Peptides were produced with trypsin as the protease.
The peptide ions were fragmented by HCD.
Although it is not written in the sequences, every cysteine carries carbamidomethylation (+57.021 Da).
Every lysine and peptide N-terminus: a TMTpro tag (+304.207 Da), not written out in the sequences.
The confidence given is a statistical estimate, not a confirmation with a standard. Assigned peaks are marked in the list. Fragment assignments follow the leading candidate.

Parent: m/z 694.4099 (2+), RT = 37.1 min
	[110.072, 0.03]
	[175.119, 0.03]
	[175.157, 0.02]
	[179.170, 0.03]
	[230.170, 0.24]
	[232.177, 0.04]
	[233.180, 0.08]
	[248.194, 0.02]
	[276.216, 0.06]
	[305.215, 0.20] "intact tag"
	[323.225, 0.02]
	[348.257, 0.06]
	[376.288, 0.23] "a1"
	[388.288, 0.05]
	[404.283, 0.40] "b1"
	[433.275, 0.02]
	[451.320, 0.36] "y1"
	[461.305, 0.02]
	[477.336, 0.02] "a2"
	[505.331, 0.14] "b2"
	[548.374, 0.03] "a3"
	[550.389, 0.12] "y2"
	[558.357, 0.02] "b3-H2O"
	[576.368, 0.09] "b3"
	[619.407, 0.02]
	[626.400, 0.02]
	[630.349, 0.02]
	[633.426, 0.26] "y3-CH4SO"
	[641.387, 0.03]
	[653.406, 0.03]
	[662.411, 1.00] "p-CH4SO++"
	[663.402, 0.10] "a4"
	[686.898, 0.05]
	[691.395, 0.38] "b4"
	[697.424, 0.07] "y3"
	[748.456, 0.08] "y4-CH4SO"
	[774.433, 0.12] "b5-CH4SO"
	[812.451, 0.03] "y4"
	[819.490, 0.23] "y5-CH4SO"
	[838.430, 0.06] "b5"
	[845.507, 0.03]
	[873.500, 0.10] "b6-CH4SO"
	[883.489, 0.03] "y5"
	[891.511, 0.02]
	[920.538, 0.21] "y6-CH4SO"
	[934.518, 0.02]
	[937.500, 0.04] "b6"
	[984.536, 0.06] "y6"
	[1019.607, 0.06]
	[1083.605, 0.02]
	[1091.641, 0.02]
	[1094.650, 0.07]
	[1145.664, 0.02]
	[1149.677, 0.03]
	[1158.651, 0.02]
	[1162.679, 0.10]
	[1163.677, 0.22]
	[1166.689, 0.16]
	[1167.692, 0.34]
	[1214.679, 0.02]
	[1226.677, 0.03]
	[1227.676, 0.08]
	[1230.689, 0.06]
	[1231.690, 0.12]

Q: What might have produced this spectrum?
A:
1) VTADM[Oxidation]VK | almost certain

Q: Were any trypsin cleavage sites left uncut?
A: The peptide contains none.

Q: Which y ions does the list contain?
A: y1, y2, y3, y4, y5 and y6.

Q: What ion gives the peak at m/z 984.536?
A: m/z 984.536 is assigned as y6, that is, the last 6 residues (TADMVK), charge 1+.

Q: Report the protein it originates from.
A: Laminin subunit beta-1 (LAMB1, P07942, Homo sapiens), residues 1590 to 1596.